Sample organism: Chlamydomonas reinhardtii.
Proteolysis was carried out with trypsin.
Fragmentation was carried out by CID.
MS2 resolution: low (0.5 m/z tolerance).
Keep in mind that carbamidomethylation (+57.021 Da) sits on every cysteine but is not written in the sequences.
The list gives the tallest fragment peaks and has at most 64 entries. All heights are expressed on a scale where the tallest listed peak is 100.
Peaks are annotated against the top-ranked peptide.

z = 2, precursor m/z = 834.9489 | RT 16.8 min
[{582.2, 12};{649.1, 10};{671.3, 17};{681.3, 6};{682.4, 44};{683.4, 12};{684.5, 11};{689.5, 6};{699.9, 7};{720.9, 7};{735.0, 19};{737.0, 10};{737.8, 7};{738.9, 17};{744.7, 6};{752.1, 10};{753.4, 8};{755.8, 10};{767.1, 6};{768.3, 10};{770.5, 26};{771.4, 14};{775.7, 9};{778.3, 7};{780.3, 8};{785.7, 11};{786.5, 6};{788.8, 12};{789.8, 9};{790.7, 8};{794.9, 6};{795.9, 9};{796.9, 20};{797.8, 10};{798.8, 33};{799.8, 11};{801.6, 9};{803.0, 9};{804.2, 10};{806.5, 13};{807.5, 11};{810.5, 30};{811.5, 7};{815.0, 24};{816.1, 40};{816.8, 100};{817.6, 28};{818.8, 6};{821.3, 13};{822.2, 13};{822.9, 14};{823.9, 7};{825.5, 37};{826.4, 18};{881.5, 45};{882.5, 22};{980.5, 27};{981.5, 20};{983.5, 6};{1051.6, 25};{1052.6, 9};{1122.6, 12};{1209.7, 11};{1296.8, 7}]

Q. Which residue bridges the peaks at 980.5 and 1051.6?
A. With a residue mass of 71.0, alanine (A) matches the gap of 71.1.

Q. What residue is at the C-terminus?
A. Lysine, i.e. K.

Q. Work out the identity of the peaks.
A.
682.4 → y8
810.5 → y9 +K
881.5 → y10 +A
980.5 → y11 +V
1051.6 → y12 +A
1122.6 → y13 +A
1209.7 → y14 +S
1296.8 → y15 +S
649.1 → y15^2+
735.0 → y17^2+ +TA
671.3 → b8-H2O
770.5 → y18^2+ or b9-H2O
825.5 → parent-H2O^2+
683.4 → y8 13C
811.5 → y9 13C
882.5 → y10 13C
981.5 → y11 13C
1052.6 → y12 13C

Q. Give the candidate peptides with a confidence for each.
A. EATASSAAVAKPAAAAGPK
Conf.: 99%

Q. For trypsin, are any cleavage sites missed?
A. There are none.

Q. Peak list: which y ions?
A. y8, y9, y10, y11, y12, y13, y14, y15 and y17.

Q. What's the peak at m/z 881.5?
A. The ion y10 accounts for m/z 881.5: the last 10 residues (AKPAAAAGPK), charge 1+.